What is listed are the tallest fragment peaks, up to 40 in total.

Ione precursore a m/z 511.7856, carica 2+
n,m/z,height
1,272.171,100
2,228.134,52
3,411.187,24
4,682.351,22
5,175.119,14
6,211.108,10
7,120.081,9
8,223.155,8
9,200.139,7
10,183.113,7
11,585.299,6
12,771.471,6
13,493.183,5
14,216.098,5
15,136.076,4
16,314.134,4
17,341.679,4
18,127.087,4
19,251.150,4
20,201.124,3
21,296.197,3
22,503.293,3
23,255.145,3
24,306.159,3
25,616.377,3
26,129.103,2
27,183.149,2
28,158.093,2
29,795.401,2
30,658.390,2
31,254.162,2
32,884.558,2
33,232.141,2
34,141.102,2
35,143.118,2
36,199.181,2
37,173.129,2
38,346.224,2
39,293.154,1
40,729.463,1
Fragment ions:
| m/z | ion |
|---|---|
| 175.119 | y1+ +R |
| 272.171 | y2+ +P |
| 585.299 | y5+ +PTD |
| 293.154 | y5++ |
| 682.351 | y6+ +P |
| 341.679 | y6++ |
| 228.134 | b2+ +LN |
| 158.093 | y1-NH3+ |
| 254.162 | y2-H2O+ |
| 255.145 | y2-NH3+ |
| 211.108 | b2-NH3+ |
| 200.139 | a2+ |
| 314.134 | internal PTD |
| 411.187 | internal PPTD |
First choice: LNIPPTDPR [0.99]
Modifications: none
Monoisotopic mass: 1021.5556 Da
Precursor mass error: +1.0 ppm
Matched intensity: 74%
Bonds covered: 5 of 8
From protein: RRM domain-containing protein (PTSG_00905, F2TXU0)
Residues whose order the peaks leave open: L1-N2, P5-D7

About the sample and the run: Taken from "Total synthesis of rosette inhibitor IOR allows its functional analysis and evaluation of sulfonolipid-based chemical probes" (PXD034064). Proteolytic enzyme: trypsin.